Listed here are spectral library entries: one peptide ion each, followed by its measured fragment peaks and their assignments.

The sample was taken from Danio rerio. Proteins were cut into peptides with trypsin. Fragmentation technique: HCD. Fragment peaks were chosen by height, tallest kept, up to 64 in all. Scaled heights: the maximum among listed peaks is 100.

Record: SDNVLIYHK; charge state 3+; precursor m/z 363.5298
115.051 = 9.53
129.066 = 49.00
129.103 = 47.31 y1-H2O
130.087 = 31.52 y1-NH3
136.076 = 13.60 imm(Y)
147.113 = 38.06 y1
155.082 = 13.49
157.061 = 23.22
166.062 = 19.51
175.072 = 15.36 a2
175.120 = 15.01
185.166 = 18.23
186.124 = 23.74
196.145 = 36.40
203.067 = 14.29 b2
203.122 = 11.87
220.109 = 12.25
224.140 = 10.81
226.156 = 10.70
230.078 = 17.41
237.135 = 57.32
242.151 = 18.23
244.166 = 100.00
266.162 = 15.70 y2-H2O
267.110 = 16.99
272.173 = 10.43
275.148 = 9.14
284.172 = 29.64 y2
301.131 = 24.73
317.110 = 15.77 b3
348.528 = 25.98
348.858 = 35.21
359.741 = 22.40
366.178 = 36.96
368.178 = 9.91
373.738 = 43.21
377.158 = 8.84
383.204 = 16.15
385.257 = 15.32
395.169 = 17.35
409.275 = 18.08
414.215 = 10.72
416.178 = 10.77 b4
423.163 = 11.40
423.273 = 24.99
424.167 = 11.79
447.236 = 23.94 y3
466.243 = 10.86
467.245 = 12.31
494.237 = 48.19
495.240 = 74.22
498.222 = 14.18
514.300 = 12.17
515.248 = 20.25
527.356 = 25.85
560.321 = 19.79 y4
566.313 = 14.59
594.309 = 18.92
598.394 = 30.20
622.406 = 9.74
626.281 = 14.18
673.406 = 19.03 y5
704.414 = 12.90
845.539 = 12.78
How sure: very strong